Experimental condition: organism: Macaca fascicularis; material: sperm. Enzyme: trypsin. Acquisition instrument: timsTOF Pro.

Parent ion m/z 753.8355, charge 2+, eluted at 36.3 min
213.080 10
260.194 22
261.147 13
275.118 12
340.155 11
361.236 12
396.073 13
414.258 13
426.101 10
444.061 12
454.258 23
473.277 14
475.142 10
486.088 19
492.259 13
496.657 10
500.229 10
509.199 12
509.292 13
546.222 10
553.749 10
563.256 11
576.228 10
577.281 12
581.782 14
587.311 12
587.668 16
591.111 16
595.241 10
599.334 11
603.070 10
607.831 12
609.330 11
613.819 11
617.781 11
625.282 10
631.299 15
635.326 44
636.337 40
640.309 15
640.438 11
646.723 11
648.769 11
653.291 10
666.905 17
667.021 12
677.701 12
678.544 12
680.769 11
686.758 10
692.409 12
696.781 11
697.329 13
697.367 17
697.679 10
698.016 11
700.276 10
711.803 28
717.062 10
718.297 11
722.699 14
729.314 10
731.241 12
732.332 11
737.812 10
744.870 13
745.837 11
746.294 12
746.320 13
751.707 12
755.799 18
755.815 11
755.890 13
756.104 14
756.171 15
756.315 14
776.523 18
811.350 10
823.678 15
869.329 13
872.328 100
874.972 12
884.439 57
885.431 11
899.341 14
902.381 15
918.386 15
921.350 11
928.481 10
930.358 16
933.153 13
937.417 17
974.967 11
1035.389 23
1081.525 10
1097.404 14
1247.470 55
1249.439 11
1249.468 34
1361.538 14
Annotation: y2 at 260.194, y5 at 635.326, b4 at 500.229, b7 at 872.328, b8 at 1035.389, b10 at 1247.470, b11++ at 680.769, y4-H2O at 454.258, b8-H2O++ at 509.199
Potential peptides: {"C(+39.99)SLRPC(+57.02)DYPDIK": 0.35, "something unlisted": 0.65}
Observed mass: 1505.656 Da